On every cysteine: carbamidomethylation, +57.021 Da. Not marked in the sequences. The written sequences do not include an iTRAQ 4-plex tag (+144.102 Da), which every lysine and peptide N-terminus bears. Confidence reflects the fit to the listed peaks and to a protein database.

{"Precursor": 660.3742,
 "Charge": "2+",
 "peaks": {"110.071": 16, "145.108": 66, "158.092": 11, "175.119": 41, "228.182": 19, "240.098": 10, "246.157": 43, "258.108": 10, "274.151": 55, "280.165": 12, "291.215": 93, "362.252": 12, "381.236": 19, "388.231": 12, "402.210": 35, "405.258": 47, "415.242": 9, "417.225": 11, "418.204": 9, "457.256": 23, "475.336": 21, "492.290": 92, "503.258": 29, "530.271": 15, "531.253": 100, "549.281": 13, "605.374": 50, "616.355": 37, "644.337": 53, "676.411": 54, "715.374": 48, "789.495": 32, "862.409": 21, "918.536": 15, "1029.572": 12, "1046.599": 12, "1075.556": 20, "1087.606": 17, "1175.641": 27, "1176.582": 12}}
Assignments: b3 (531.253), y1 (291.215), y3 (492.290), intact tag (145.108), b1 (274.151), y5 (676.411), b4 (644.337), y4 (605.374), b5 (715.374), y2 (405.258), a1 (246.157), b2 (402.210), y6 (789.495), a3 (503.258), y7 (918.536), y8-NH3 (1029.572), y2-NH3 (388.231), y8 (1046.599), internal-QE-H2O (240.098), internal-QE (258.108)
Potential peptides:
1. EQELALSNK [0.99]
Calculated monoisotopic mass: 1318.7336 Da; Mass error: +0.2 ppm; Bonds covered: 8 of 8; Order taken from the database: none

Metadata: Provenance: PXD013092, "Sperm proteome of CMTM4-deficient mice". Material from Mus musculus was analysed. The sample: material: sperm; itraq mix: Cmtm4 knockout and wild type. Digestion of the proteins employed trypsin. The experiment used Q Exactive as its mass spectrometer.